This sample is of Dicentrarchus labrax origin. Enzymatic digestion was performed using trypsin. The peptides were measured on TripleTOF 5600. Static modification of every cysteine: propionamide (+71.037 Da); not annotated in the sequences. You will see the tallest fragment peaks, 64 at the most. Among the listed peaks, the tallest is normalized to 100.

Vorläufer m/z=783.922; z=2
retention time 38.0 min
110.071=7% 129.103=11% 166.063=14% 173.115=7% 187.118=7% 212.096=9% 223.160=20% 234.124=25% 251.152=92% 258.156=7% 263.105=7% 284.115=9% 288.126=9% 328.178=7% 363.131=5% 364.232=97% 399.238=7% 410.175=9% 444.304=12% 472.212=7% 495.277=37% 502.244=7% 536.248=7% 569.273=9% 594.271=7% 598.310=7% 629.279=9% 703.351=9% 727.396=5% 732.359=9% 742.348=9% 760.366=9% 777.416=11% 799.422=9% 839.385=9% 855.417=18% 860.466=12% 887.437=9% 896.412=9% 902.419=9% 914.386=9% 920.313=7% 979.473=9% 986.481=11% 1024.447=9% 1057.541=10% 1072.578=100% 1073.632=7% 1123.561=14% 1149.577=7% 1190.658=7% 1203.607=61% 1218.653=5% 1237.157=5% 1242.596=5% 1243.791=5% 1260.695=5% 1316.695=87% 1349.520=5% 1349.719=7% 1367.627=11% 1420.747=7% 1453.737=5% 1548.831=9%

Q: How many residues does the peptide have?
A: A total of 14 residues.

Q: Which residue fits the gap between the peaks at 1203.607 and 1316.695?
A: The two peaks differ by 113.088; this matches leucine or isoleucine (L/I), residue mass 113.084.

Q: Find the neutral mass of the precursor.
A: It is 1565.829 Da, since (m/z − 1.00728) × 2 gives that value.

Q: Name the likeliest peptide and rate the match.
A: IHIMPDAMDVLLAK [near certain]

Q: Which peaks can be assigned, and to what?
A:
  110.071 imm H
  129.103 y1-H2O+
  251.152 b2+
  364.232 b3+
  495.277 b4+
  1024.447 b9+
  1072.578 y10+
  1203.607 y11+
  1316.695 y12+
  1349.719 b12+
  1420.747 b13+
  1453.737 y13+

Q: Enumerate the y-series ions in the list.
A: y10, y11, y12 and y13.

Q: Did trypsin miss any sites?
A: No missed cleavages.

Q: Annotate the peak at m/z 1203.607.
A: The identity of the m/z 1203.607 peak is y11+: the last 11 residues (MPDAMDVLLAK), charge 1+.

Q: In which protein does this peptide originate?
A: Nebulin (NEB, A0A8C4F3W3), residues 2411 to 2424.